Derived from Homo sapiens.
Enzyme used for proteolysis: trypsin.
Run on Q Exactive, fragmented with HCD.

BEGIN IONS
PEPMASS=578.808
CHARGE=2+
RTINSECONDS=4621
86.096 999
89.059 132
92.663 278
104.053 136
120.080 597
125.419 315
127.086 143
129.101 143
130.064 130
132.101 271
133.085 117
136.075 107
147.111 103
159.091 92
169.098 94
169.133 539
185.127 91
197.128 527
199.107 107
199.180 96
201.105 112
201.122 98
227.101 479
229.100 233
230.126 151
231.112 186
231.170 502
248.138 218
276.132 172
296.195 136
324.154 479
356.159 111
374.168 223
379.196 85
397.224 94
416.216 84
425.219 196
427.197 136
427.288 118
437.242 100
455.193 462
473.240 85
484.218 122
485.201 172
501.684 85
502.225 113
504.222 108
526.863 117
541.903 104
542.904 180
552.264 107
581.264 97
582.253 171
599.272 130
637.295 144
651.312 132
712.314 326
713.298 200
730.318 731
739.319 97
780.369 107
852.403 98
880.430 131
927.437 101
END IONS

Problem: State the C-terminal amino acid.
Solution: L/I (leucine or isoleucine).

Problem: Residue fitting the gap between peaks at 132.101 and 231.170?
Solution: Taking the difference yields 99.069, in agreement with valine (V), residue mass 99.068.

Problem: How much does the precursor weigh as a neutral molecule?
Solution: By the relation M = (m/z − 1.00728) × 2, M is 1155.601 Da.

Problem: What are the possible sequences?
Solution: QFPEPMPVVL, very high

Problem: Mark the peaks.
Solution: 86.10 imm(L/I); 730.32 b6; 120.08 imm(F); 231.17 y2; 324.15 int(PEP); 455.19 int(PEPM); 712.31 b6-H2O; 132.10 y1; 374.17 int(FPE); 248.14 a2; 713.30 b6-NH3; 425.22 int(PMPV); 276.13 b2; 485.20 b4-NH3; 582.25 b5-NH3; 296.20 int(PVV); 104.05 imm(M); 651.31 int(PEPMPV); 599.27 b5; 484.22 b4-H2O; 427.29 y4; 502.23 b4; 356.16 b3-NH3; 581.26 b5-H2O

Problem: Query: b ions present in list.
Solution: b2, b4, b5 and b6.

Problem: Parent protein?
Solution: BPI fold-containing family B member 2 (BPIFB2, Q8N4F0), residues 307 to 316.

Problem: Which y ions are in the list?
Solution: y1, y2 and y4.

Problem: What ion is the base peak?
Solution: The ion imm(L/I) accounts for m/z 86.096: the immonium ion of leucine or isoleucine.